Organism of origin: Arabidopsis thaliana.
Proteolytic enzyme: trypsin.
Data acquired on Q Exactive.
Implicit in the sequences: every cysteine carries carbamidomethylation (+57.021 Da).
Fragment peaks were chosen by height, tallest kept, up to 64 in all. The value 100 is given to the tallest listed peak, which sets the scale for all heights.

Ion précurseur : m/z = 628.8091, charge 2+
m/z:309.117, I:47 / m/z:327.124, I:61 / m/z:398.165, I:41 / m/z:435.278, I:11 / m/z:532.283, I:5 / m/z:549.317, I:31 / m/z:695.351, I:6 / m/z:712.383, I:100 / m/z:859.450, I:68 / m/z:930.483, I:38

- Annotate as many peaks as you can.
  712.38 -> y5; 859.45 -> y6; 327.12 -> b3; 309.12 -> b3-H2O; 398.17 -> b4; 930.48 -> y7; 549.32 -> y4; 435.28 -> y3; 695.35 -> y5-NH3; 532.28 -> y4-NH3

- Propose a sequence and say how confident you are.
  [-17.0265]-QSQAFYNLFR (0.99)